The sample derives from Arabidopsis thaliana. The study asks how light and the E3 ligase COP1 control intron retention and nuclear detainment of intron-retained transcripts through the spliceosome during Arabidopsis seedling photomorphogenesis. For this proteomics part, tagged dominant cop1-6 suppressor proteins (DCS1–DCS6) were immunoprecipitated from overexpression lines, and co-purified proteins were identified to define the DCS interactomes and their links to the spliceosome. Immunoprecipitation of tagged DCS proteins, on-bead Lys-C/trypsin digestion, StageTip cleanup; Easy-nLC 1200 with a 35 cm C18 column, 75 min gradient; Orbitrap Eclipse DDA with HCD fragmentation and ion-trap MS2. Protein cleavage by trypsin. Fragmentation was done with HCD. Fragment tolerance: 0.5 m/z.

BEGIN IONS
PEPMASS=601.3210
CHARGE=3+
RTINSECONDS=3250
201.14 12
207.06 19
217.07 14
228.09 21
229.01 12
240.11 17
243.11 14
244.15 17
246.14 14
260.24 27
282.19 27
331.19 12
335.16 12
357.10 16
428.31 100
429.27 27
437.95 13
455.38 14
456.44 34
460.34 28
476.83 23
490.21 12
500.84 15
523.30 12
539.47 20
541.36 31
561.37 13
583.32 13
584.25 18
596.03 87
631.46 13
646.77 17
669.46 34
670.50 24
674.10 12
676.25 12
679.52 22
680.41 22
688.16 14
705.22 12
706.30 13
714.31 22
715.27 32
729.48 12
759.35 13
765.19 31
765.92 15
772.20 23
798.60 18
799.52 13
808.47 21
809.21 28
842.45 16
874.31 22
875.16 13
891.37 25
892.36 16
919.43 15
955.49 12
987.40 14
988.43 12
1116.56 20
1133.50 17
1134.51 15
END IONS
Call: WSTHYTDLEKIPALK
Assignment confidence: 99%
Molecular formula: C84H128N20O24 | Calculated mass: 1800.9410 Da | Share of listed intensity explained: 38% | Bond coverage: 10 of 14 | Observed mass: 1800.941 Da | Stretches of unproven order: H4-D7, L14-K15
Peak assignments: y4 (428.31), y8++ (456.44), y6 (669.46), y13++ (765.19), y5 (541.36), y2 (260.24), y4 13C (429.27), b7 (891.37), b13++ (772.20), y12++ (714.31), y14++ (808.47), y7 (798.60), b9 (1133.50), b7 13C (892.36), b9 13C (1134.51), a2 (246.14), b11++ (688.16), b10++ (631.46), y3 (331.19)